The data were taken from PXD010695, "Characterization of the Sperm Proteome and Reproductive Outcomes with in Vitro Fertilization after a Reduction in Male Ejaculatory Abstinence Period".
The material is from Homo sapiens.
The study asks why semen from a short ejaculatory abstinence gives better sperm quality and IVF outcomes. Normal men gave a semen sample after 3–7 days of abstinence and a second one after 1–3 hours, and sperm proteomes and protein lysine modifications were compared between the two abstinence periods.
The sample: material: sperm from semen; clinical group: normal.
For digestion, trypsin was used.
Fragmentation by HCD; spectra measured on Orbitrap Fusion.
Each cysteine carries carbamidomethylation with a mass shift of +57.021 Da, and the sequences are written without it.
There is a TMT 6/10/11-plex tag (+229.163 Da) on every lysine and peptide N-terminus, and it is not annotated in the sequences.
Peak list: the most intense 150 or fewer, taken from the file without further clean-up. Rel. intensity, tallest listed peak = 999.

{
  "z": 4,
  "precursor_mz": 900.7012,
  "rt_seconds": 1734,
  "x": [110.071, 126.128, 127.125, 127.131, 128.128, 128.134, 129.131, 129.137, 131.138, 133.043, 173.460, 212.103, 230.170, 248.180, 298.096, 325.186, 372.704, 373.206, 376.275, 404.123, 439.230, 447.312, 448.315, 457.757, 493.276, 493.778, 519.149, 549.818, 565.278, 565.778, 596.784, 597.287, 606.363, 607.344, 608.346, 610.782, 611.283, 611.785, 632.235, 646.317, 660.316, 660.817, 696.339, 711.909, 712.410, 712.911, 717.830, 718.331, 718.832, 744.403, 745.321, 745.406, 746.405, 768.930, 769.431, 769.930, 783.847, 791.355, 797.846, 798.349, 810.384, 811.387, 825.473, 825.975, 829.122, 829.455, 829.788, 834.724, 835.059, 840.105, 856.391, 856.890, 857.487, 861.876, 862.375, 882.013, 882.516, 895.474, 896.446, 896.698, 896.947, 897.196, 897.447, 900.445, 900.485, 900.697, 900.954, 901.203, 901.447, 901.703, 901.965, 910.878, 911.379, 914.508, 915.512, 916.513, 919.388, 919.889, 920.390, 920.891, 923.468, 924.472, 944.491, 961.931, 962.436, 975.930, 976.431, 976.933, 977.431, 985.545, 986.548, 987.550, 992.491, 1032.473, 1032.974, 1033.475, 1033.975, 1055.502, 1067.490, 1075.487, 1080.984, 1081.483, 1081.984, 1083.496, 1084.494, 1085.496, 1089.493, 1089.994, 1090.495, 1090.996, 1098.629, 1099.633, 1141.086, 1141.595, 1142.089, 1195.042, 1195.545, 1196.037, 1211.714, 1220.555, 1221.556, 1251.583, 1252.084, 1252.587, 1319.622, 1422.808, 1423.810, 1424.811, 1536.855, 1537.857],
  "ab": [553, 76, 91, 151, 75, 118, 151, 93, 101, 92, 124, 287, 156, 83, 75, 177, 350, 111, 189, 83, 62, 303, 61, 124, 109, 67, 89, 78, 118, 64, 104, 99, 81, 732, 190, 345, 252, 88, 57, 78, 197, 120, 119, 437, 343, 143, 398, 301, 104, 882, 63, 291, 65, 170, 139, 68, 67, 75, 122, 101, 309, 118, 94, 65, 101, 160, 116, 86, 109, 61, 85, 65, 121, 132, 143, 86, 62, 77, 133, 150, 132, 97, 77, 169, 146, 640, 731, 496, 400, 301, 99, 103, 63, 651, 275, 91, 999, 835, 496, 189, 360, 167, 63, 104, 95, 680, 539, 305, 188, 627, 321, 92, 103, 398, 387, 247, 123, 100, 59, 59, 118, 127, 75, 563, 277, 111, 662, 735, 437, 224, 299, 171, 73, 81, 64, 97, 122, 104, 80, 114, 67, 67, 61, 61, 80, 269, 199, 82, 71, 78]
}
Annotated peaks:
H immonium	110.071
reporter	126.128
reporter	127.125
reporter	127.131
reporter	128.128
reporter	128.134
reporter	129.131
reporter	129.137
reporter	131.138
C(cam) immonium	133.043
internal-NP	212.103
tag ion	230.170
internal-CH	298.096
internal-LNP	325.186
y4++	372.704
y4++ isotope	373.206
y1	376.275
internal-DCQ	404.123
internal-LNPN	439.230
y2	447.312
y2 isotope	448.315
y6++	457.757
y7++	493.276
y7++ isotope	493.778
internal-DCQD	519.149
y8++	549.818
y9++	606.363
y3	607.344
y3 isotope	608.346
b8++	610.782
b8++ isotope	611.283
b8++ 2nd isotope	611.785
b9++	660.316
b9++ isotope	660.817
b4	696.339
y11++	711.909
y11++ isotope	712.410
y11++ 2nd isotope	712.911
b10++	717.830
b10++ isotope	718.331
b10++ 2nd isotope	718.832
y4	744.403
y4 isotope	745.406
y4 2nd isotope	746.405
y12++	768.930
y12++ isotope	769.431
y12++ 2nd isotope	769.930
b11++	797.846
b11++ isotope	798.349
b5	810.384
b5 isotope	811.387
y13++	825.473
y13++ isotope	825.975
y5	857.487
b12++	861.876
b12++ isotope	862.375
y14++	882.013
y14++ isotope	882.516
a6	895.474
precursor-NH3++++	896.446
precursor-NH3++++ isotope	896.698
precursor-NH3++++ 2nd isotope	896.947
precursor-NH3++++ 3rd isotope	897.196
precursor++++	900.697
precursor++++ isotope	900.954
precursor++++ 2nd isotope	901.203
precursor++++ 3rd isotope	901.447
b13-NH3++	910.878
b13-NH3++ isotope	911.379
y6	914.508
y6 isotope	915.512
y6 2nd isotope	916.513
b13++	919.388
b13++ isotope	919.889
b13++ 2nd isotope	920.390
b13++ 3rd isotope	920.891
b6	923.468
b6 isotope	924.472
b14++	975.930
b14++ isotope	976.431
b14++ 2nd isotope	976.933
b14++ 3rd isotope	977.431
y7	985.545
y7 isotope	986.548
y7 2nd isotope	987.550
b15++	1032.473
b15++ isotope	1032.974
b15++ 2nd isotope	1033.475
b15++ 3rd isotope	1033.975
a7	1055.502
b16-NH3++	1080.984
b16-NH3++ isotope	1081.483
b16-NH3++ 2nd isotope	1081.984
b7	1083.496
b7 isotope	1084.494
b7 2nd isotope	1085.496
b16++	1089.493
b16++ isotope	1089.994
b16++ 2nd isotope	1090.495
b16++ 3rd isotope	1090.996
y8	1098.629
y8 isotope	1099.633
y18++	1141.086
y18++ isotope	1141.595
y18++ 2nd isotope	1142.089
b18++	1195.042
b18++ isotope	1195.545
b18++ 2nd isotope	1196.037
y9	1211.714
b8	1220.555
b8 isotope	1221.556
b19++	1251.583
b19++ isotope	1252.084
b19++ 2nd isotope	1252.587
b9	1319.622
y11	1422.808
y11 isotope	1423.810
y11 2nd isotope	1424.811
y12	1536.855
y12 isotope	1537.857
Assignment: SYSENLCHVDCQDLLNPNLLAGIHCAK
Match confidence: very high, 99%
Formula: C148[13C]8H249N41[15N]2O48S3 | Bond coverage: 22 of 26 | Residues the ladder does not order: S1-E4, P17-N18